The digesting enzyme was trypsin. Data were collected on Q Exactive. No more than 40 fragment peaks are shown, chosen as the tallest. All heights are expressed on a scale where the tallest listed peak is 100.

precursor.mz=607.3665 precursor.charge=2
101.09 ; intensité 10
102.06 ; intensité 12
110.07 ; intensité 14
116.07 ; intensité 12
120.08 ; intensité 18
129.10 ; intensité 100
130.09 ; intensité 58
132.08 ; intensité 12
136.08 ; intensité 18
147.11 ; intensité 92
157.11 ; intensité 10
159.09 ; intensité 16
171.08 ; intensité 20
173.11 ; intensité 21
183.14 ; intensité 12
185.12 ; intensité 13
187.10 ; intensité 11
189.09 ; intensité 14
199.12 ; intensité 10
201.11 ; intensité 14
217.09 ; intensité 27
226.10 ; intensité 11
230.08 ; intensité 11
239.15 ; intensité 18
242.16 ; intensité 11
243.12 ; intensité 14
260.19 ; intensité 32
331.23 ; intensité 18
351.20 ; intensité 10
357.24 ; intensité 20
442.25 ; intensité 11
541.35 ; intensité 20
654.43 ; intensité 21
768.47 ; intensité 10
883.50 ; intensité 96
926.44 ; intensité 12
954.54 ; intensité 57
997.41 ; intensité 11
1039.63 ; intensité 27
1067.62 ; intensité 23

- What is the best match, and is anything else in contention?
  1) VRVSVLNDALK | very high

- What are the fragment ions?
  y1-NH3: 130.09
y1: 147.11
y2: 260.19
y3: 331.23
b8²⁺: 442.25
b5: 541.35
b6: 654.43
b7: 768.47
b8: 883.50
b9: 954.54
a10: 1039.63
b10: 1067.62

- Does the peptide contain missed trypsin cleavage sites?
  1 skipped, after R2.